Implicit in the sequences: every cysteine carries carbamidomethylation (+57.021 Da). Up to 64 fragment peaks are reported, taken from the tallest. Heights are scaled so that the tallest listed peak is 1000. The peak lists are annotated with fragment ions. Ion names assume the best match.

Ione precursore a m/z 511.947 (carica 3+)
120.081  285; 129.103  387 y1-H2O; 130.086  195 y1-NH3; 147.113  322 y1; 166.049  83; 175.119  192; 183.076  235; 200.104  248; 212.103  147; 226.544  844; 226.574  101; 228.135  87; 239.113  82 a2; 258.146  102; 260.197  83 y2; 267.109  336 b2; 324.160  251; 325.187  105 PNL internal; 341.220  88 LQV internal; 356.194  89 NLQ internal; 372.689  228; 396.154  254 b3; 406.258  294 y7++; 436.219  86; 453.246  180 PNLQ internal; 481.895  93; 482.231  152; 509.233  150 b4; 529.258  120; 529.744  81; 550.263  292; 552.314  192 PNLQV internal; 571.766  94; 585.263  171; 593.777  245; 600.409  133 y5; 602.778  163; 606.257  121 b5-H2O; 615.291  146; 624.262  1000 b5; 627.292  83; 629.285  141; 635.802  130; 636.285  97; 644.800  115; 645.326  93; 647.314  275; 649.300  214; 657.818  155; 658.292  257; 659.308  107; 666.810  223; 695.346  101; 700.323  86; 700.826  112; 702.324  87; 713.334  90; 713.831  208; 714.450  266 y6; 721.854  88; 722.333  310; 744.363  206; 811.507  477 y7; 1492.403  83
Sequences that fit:
1) HEELDVPNLQVIK (very high, 99%)
PTMs: none; Share of listed intensity explained: 38%; Backbone bonds with an ion: 9 of 12; Observed mass: 1532.819 Da; Order taken from the database: H1-E2, L9-V11

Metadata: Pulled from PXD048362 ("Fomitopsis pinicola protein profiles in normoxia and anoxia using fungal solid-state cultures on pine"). Sample: Fomitopsis pinicola. Shotgun proteomics compared the brown-rot fungus Fomitopsis pinicola grown in solid-state culture on pine wood under normoxia (air) and anoxia (nitrogen). The aim was to characterise the molecular changes, including wood-degrading enzymes, induced by each atmosphere. Digestion enzyme: trypsin. The peptides were measured on Orbitrap Exploris 480.